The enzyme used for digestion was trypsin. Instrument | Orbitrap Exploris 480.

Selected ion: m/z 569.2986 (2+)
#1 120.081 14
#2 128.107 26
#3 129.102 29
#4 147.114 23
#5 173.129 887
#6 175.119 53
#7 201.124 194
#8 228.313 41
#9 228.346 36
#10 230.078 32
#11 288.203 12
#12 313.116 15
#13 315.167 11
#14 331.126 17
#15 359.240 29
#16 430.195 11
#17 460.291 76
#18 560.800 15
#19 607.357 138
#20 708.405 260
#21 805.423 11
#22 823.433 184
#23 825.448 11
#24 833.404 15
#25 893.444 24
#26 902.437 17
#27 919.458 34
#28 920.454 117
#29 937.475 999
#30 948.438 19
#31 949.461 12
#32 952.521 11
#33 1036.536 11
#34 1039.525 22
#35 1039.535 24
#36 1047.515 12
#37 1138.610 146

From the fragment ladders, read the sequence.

The 2+ precursor at m/z 569.2986 corresponds to a neutral mass of 1136.583 Da.

y series, C-terminal residue first, counted from water plus a proton (19.018):
y1 175.119: +156.101 = R
y2 288.203: +113.084 = L/I
y3 359.240: +71.037 = A
y4 460.291: +101.051 = T
y5 607.357: +147.066 = F
y6 708.405: +101.048 = T
y7 823.433: +115.028 = D
y8 937.475: +114.042 = N
y9 1036.536: +99.061 = V
Step from the final y ion to the whole peptide (MH+): 101.05 = T

We read the b series from the N-terminus, starting from a proton (1.007):
b2 201.124: +200.117 = a gap consistent with L/I + S, or T + V
b3 315.167: +114.043 = N
b4 430.195: +115.028 = D

Calculated mass 1136.583 Da; matched peptide TVNDTFTALR. Telling L from I takes more than these masses.

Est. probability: 0.99
Peak identities:
  120.081 imm. F
  173.129 a2
  175.119 y1
  201.124 b2
  230.078 int(ND)
  288.203 y2
  313.116 int(NDT-H2O)
  315.167 b3
  331.126 int(NDT)
  359.240 y3
  430.195 b4
  460.291 y4
  607.357 y5
  708.405 y6
  805.423 y7-H2O
  823.433 y7
  919.458 y8-H2O
  920.454 y8-NH3
  937.475 y8
  1036.536 y9